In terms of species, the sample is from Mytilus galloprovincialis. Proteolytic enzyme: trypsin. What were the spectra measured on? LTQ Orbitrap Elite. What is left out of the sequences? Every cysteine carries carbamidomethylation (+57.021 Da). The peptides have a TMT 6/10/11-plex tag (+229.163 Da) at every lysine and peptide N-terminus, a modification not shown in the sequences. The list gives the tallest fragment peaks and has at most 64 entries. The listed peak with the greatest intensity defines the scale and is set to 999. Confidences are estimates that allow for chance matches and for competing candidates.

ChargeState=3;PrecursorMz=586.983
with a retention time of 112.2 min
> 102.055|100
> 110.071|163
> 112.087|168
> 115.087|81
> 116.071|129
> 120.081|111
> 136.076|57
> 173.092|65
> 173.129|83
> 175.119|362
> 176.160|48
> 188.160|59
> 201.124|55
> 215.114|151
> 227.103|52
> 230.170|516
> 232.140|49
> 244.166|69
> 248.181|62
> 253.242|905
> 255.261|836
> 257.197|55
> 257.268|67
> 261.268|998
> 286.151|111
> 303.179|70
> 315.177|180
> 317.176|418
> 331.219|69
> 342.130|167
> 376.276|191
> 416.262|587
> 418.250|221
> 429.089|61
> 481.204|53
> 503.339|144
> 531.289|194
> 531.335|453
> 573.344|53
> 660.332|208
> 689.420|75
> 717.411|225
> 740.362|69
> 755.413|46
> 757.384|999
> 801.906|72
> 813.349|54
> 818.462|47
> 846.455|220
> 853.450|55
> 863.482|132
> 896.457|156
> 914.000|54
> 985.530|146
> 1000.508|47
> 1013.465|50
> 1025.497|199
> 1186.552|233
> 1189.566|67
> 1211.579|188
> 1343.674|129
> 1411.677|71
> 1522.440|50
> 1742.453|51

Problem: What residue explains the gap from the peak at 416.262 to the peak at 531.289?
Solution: The match is aspartate (D): gap 115.027, residue mass 115.027.

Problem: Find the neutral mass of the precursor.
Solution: 1757.927 Da; that is (m/z − 1.00728) times 3.

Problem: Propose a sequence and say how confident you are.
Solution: TSLWERPEDLAGR
Assignment confidence: 99%

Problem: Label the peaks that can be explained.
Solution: y1 (175.119), y2 (232.140), y3 (303.179), y4 (416.262), y5 (531.289), y6 (660.332), y7 (757.384), b1 (331.219), b2 (418.250), b3 (531.335), b4 (717.411), b5 (846.455), b9 (1343.674), y2-17 (215.114), y3-17 (286.151), y7-17 (740.362), y8-17 (896.457), y9-17 (1025.497), y10-17 (1211.579), b6-17 (985.530), a3 (503.339), a4 (689.420), a5 (818.462), int. SL-28 (173.129), int. SL (201.124), int. PE (227.103), int. PED (342.130), immonium E (102.055), immonium R-17 (112.087), cleaved tag (230.170)

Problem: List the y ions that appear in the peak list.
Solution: y1, y2, y3, y4, y5, y6 and y7.